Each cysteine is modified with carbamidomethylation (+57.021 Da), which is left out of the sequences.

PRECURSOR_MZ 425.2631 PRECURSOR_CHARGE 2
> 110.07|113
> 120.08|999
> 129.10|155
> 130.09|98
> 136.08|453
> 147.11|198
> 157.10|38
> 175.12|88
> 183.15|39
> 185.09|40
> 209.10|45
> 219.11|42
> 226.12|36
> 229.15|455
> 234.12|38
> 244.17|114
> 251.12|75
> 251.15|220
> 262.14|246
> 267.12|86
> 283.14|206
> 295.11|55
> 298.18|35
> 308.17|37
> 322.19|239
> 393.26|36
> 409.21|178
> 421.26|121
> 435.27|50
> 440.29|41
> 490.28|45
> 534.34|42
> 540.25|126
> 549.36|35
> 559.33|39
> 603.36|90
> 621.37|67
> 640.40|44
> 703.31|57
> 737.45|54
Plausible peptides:
* LHAVLSPL, probability 98%
Molecular formula: C40H68N10O10
Share of listed intensity explained: 28%
Bond coverage: 5 of 7
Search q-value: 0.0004
Observed mass: 848.512 Da
Marked peaks:
229.15	y2
251.15	b2
322.19	b3
421.26	b4
534.34	b5
621.37	b6
298.18	y3-H2O
603.36	b6-H2O
393.26	a4
308.17	HAV internal
110.07	imm H

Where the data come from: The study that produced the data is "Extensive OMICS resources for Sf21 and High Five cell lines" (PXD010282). The study's record names Spodoptera frugiperda and Trichoplusia ni. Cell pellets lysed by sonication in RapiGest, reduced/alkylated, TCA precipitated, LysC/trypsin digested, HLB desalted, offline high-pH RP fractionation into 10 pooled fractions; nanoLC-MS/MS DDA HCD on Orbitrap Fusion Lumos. Recorded for this sample: strain: Sf21; material: cells; extract: tryptic peptides, high pH reversed-phase prefractionated; method: MaxQuant Andromeda peak list, HCD FTMS. Digest: trypsin. The peak lists were processed by MaxQuant, which moves fragments of known charge to their 1+ m/z.